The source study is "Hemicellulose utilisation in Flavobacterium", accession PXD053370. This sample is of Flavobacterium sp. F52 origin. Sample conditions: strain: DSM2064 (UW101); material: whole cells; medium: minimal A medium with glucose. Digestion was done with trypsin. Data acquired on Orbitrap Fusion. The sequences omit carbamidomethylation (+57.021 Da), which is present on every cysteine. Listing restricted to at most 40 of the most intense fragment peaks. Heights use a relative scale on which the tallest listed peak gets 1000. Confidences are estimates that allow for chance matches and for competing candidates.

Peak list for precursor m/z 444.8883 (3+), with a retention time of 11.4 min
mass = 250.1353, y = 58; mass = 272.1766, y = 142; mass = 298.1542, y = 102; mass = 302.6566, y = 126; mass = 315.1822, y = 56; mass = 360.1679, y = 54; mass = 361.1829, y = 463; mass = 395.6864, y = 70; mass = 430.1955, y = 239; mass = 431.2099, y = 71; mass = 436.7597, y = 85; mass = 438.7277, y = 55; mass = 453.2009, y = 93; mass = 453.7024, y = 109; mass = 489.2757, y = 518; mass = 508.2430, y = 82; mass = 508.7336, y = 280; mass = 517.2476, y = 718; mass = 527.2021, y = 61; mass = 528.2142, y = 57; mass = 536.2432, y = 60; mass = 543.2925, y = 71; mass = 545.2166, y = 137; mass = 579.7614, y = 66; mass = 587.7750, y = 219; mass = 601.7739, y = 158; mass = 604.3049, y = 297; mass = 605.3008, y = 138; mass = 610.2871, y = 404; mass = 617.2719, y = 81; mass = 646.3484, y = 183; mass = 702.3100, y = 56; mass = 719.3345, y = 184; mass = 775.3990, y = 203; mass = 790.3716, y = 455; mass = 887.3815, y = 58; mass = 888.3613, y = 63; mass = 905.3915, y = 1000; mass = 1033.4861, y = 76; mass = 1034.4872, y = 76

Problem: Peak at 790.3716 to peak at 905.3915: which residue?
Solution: Here the gap is 115.0199, a match for aspartate (D) with its residue mass of 115.0269.

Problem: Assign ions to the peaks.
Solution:
ion	m/z
y8	905.39
y9^2+	517.25
y4	489.28
y3	361.18
y7	790.37
y10^2+	610.29
y5	604.30
y9-NH3^2+	508.73
int KDAD	430.20
y6	719.33
y10-NH3^2+	601.77
a2	272.18
y5^2+	302.66
y8^2+	453.20
y9-H2O^2+	508.24
y9	1033.49
y9 M+1	1034.49
b4	543.29
y7^2+	395.69
y8-NH3	888.36
y8-H2O	887.38
int WK	315.18
y6-NH3	702.31
y6^2+	360.17

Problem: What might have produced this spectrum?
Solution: IWKDADDKGER
Match confidence: 99%

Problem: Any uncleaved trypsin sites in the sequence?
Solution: Yes, 2: after K3 and K8.